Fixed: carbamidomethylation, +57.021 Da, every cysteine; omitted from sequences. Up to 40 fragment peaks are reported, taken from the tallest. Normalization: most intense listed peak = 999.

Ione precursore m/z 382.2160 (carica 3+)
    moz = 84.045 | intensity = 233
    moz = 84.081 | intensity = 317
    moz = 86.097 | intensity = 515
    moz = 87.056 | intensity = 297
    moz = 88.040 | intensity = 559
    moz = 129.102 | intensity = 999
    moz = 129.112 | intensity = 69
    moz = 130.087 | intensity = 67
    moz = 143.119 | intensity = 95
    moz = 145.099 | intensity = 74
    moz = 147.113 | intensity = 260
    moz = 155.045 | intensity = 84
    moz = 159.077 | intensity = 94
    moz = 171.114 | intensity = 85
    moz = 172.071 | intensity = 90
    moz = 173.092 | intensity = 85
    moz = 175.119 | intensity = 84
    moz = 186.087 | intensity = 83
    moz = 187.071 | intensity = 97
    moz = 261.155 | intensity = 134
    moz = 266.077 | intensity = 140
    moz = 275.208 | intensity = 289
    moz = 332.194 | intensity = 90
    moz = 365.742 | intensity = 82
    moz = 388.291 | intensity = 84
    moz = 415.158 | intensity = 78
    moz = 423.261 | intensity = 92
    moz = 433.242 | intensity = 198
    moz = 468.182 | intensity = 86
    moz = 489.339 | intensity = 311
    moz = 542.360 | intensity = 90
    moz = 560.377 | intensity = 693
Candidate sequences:
1. NGQDAVATLKK (99%)
Molecular formula: C48H85N15O17 | Bonds covered: 8 of 10 | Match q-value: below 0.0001 | From protein: 30S ribosomal protein S7 (rpsG, A0ACD4B4C4) | Measured neutral mass: 1143.626 Da | Order not fixed by the main ion series: N1-G2, A5-V6
Identified fragments: 84.045 = immonium Q-NH3, 84.081 = immonium K-NH3, 86.097 = immonium L/I, 87.056 = a1, 88.040 = immonium D, 129.102 = y1-H2O, 130.087 = y1-NH3, 143.119 = internal AV-CO, 145.099 = internal AT-CO, 147.113 = y1, 155.045 = b2-NH3, 159.077 = internal DA-CO, 171.114 = internal AV, 172.071 = b2, 173.092 = internal AT, 186.087 = internal GQ, 187.071 = internal DA, 275.208 = y2, 365.742 = y7++, 388.291 = y3, 415.158 = b4, 423.261 = y8++, 468.182 = b5-H2O, 489.339 = y4, 542.360 = y5-H2O, 560.377 = y5

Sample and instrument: Species sampled: Microbacterium sp. The sample: strain: Viu2A. Proteolysis: trypsin. Tandem mass spectra were obtained on Q Exactive HF.